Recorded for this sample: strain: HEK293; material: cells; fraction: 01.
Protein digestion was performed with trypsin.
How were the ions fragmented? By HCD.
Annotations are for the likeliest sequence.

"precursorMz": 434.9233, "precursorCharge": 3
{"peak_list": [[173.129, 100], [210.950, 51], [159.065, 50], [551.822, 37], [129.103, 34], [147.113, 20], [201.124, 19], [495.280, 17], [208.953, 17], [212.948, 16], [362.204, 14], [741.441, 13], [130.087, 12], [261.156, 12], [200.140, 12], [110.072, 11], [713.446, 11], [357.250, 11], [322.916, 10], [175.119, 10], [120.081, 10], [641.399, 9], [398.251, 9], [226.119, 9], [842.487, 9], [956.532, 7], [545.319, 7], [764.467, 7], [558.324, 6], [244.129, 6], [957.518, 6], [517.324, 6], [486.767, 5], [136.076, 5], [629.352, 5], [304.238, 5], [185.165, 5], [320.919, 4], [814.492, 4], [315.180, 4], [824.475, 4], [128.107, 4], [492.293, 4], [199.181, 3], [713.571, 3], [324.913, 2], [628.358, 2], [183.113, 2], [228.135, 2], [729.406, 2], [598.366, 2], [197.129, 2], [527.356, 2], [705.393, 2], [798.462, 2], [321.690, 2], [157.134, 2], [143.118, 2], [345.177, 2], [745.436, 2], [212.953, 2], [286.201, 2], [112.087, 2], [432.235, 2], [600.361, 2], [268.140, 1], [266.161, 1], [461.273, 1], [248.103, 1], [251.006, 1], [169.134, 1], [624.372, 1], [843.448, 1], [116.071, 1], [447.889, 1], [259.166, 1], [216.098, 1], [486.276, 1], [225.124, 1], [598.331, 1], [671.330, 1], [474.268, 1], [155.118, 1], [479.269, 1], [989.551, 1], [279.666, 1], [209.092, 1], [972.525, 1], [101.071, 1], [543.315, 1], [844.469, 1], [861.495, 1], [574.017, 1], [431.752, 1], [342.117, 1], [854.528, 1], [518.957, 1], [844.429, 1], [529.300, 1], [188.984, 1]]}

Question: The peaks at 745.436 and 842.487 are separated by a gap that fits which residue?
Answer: Taking the difference yields 97.051, in agreement with proline (P), residue mass 97.053.

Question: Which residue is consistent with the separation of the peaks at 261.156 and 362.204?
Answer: Subtraction gives 101.048, which matches the residue mass of threonine (T) (101.048).

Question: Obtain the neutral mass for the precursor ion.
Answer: Taking the proton mass 1.00728 off the m/z and then multiplying by 3 gives 1301.748 Da.

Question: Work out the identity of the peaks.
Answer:
101.071 imm(Q)
112.087 imm(R-NH3)
120.081 imm(F)
129.103 y1-H2O+
130.087 y1-NH3+
147.113 y1+
169.134 PV-CO internal
173.129 a2+
183.113 b2-H2O+
197.129 PV internal
201.124 b2+
216.098 TN internal
244.129 y2-NH3+
261.156 y2+
279.666 y5++
345.177 y3-NH3+
362.204 y3+
398.251 IQR internal
432.235 QRF internal
461.273 y4+
486.276 y8-H2O++
486.767 y8-NH3++
495.280 y8++
545.319 IQRF internal
551.822 y9++
558.324 y5+
598.366 b5+
705.393 y6+
745.436 b6+
814.492 a7+
824.475 b7-H2O+
842.487 b7+
844.469 y7-NH3+
861.495 y7+
972.525 y8-NH3+
989.551 y8+

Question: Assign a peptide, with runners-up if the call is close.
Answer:
1) SLIQRFPVTNK | very high, 99%

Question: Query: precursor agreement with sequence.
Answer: The theoretical value, m/z 434.9225, yields a relative error of +1.9 ppm.